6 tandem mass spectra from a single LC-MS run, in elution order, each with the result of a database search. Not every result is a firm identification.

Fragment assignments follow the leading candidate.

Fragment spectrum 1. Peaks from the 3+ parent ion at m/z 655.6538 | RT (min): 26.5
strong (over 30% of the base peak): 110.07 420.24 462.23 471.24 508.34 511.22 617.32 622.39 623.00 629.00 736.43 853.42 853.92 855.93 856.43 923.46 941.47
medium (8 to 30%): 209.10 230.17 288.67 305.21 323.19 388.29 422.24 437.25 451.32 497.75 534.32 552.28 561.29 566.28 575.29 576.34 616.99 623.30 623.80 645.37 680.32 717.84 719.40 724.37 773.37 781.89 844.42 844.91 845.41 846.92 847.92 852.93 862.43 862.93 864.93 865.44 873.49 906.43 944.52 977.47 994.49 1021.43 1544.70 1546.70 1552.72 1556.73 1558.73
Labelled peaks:
imm. H	110.07
int. AH	209.10
b2^2	288.67
intact tag	305.21
b3-H3PO4^2	323.19
b1	420.24
y5^2	437.25
y1	451.32
b5-H3PO4^2	462.23
b6-H3PO4^2	497.75
y2	508.34
b5^2	511.22
b7-H3PO4^2	566.28
b2	576.34
y3	622.39
precursor-H3PO4^3	623.00
b8-H3PO4^2	623.30
b8-H3PO4^2+i	623.80
b3-H3PO4	645.37
b9-H3PO4^2	680.32
y4-NH3	719.40
y10-H3PO4^2	724.37
y4	736.43
y5	873.49
b5-H3PO4	923.46
y6	944.52
b6-H3PO4	994.49
b5	1021.43
Matches:
- [TMTpro]-DRS[Phospho]YDAHNNGK[TMTpro] | high
PTMs: a TMTpro tag on the N-terminus, phosphorylation on S3 and a TMTpro tag on K11
Monoisotopic mass: 1963.9398 Da
Precursor error: -0.1 ppm
Backbone bonds with an ion: 8 of 10

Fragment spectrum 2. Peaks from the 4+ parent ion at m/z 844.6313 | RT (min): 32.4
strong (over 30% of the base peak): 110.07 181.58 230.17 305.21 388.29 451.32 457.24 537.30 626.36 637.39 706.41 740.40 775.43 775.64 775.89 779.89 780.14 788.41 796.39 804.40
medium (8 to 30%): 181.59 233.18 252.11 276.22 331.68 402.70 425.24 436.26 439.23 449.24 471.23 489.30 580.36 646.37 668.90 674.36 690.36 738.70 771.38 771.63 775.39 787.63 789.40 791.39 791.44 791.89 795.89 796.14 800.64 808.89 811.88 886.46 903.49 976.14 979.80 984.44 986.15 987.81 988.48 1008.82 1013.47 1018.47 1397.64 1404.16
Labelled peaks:
imm. H	110.07
intact tag	305.21
b1	436.26
y1	451.32
b2	537.30
y2	580.36
y3	637.39
a3	646.37
b3	674.36
y4-H3PO4	706.41
b4-NH3	771.38
b4	788.41
y8-NH3^2	791.39
y8-NH3^2+i	791.89
Matches:
- [TMTpro]-MTHNHS[Phospho]NNNNDNM[Oxidation]K[TMTpro]QSS[Phospho]GEK[TMTpro] | low
- [TMTpro]-MTHNHSNNNNDNM[Oxidation]K[TMTpro]QS[Phospho]S[Phospho]GEK[TMTpro] | very low

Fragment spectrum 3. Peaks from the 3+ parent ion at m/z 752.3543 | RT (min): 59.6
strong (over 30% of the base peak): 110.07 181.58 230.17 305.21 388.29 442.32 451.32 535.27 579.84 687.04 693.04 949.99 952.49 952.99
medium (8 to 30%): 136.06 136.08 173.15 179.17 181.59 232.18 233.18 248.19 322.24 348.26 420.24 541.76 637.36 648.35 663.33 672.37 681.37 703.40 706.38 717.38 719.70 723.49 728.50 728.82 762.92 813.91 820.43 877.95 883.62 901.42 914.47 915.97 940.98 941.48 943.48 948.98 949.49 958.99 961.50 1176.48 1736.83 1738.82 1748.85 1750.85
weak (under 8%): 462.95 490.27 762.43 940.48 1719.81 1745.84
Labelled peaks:
intact tag	305.21
b1	420.24
y2^2	442.32
y1	451.32
b2	535.27
y4^2	579.84
y5^2	637.36
b3	648.35
b4-H3PO4	717.38
precursor-H3PO4^3	719.70
y2	883.62
Matches:
- [TMTpro]-DDLS[Phospho]S[Phospho]DC[Carbamidomethyl]DK[TMTpro]K[TMTpro] | high
PTMs: a TMTpro tag on the N-terminus, phosphorylation on S4, phosphorylation on S5, carbamidomethylation on C7, a TMTpro tag on K9 and a TMTpro tag on K10
Monoisotopic mass: 2254.0411 Da
Precursor error: -0.0 ppm
Backbone bonds with an ion: 7 of 9

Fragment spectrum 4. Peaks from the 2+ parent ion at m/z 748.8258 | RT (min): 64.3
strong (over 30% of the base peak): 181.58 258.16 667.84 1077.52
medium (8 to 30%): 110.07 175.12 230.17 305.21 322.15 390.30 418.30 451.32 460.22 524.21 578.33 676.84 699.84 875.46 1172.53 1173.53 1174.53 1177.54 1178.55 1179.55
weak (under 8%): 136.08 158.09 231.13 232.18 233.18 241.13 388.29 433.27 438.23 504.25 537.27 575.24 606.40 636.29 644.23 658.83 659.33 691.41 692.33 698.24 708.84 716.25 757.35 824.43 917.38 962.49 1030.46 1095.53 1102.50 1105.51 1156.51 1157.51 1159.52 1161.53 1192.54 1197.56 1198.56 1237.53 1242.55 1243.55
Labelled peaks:
y1-NH3	158.09
y1	175.12
y2-CH4SO	258.16
intact tag	305.21
y2	322.15
a1	390.30
b1	418.30
y4-CH4SO	460.22
y4	524.21
y5-CH4SO	575.24
b2	578.33
b3	691.41
precursor-H3PO4^2	699.84
b5-H3PO4	875.46
b6-H3PO4	962.49
b7-H3PO4	1077.52
Matches:
- [TMTpro]-LC[Carbamidomethyl]LS[Phospho]DSDM[Oxidation]R | high
PTMs: a TMTpro tag on the N-terminus, carbamidomethylation on C2, phosphorylation on S4 and oxidation on M8
Monoisotopic mass: 1495.6373 Da
Precursor error: -0.2 ppm
Backbone bonds with an ion: 6 of 8

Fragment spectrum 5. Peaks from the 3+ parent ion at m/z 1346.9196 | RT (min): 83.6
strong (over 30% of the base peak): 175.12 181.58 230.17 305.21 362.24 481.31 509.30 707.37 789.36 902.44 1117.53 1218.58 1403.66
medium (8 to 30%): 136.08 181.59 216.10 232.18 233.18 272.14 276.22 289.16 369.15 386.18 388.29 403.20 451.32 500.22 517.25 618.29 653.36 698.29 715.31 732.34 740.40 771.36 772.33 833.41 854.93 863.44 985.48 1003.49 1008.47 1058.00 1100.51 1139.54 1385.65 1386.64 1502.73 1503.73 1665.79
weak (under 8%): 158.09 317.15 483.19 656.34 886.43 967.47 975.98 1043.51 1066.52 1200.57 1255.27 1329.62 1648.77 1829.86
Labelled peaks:
imm. Y	136.08
y1-NH3	158.09
y1	175.12
int. TN	216.10
y2-NH3	272.14
y2	289.16
intact tag	305.21
int. TNT	317.15
b1	362.24
y3-NH3	386.18
y3	403.20
a2	481.31
y4-NH3	500.22
b2	509.30
y4	517.25
y5	618.29
b3	656.34
b4-CH4SO	707.37
y6-NH3	715.31
y6	732.34
b4	771.36
y7-NH3	772.33
y7	789.36
y8	902.44
y9-H2O	985.48
y9	1003.49
y10-NH3	1100.51
y10	1117.53
y11-H2O	1200.57
y11	1218.58
y12-NH3	1329.62
y13-H2O	1385.65
y13-NH3	1386.64
y13	1403.66
y14	1502.73
y14+i	1503.73
y15-NH3	1648.77
y15	1665.79
Matches:
- [TMTpro]-GFM[Oxidation]DGS[Phospho]SK[TMTpro]GS[Phospho]NDENYYVGQTNTIGNTNNNR | very low
- [TMTpro]-GFM[Oxidation]DGS[Phospho]S[Phospho]K[TMTpro]GSNDENYYVGQTNTIGNTNNNR | very low
- [TMTpro]-GFM[Oxidation]DGSS[Phospho]K[TMTpro]GS[Phospho]NDENYYVGQTNTIGNTNNNR | very low

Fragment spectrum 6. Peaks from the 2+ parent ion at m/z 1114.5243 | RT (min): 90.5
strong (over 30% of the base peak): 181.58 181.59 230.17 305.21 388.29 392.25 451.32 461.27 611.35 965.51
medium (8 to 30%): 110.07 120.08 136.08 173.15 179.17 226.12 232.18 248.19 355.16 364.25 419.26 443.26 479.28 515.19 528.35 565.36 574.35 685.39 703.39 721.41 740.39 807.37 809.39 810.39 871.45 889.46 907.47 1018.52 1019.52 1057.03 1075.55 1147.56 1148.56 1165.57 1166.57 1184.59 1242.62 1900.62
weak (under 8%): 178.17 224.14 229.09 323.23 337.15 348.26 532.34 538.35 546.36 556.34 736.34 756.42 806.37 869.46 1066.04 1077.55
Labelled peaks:
imm. F	120.08
intact tag	305.21
int. EPQ-H2O	337.15
int. EPQ	355.16
a1	364.25
b1	392.25
y1	451.32
b2-H3PO4	461.27
int. PQEC[Carbamidomethyl]	515.19
b3-H3PO4	574.35
y2	611.35
b4-H3PO4	703.39
y3	740.39
b6-H3PO4	889.46
y5	965.51
b8-H3PO4	1165.57
b8-H3PO4+i	1166.57
Matches:
- [TMTpro]-SS[Phospho]IEADFEPQEC[Carbamidomethyl]K[TMTpro] | fairly high
PTMs: a TMTpro tag on the N-terminus, phosphorylation on S2, carbamidomethylation on C12 and a TMTpro tag on K13
Monoisotopic mass: 2227.0365 Da
Precursor error: -1.1 ppm
Backbone bonds with an ion: 5 of 12

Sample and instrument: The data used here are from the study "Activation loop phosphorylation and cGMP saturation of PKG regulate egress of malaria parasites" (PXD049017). The sample was prepared from Plasmodium falciparum 3D7. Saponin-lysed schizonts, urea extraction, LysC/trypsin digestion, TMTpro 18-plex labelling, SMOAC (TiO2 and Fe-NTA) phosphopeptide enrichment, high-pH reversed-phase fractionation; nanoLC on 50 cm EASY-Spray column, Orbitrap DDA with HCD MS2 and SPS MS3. The sample: strain: 3D7; material: schizonts; treatment: compound 2 for 2 h then washout for 15 min; extract: phosphopeptides (SMOAC TiO2 and Fe-NTA), high pH reversed-phase fraction; tmt mix: PKG-GFP control, pkg T695A and pkg T695E lines (rapamycin treated), 3 biological x 2 technical replicates; fraction: 4. enzyme=trypsin. How were the spectra acquired? On Orbitrap Eclipse, using HCD.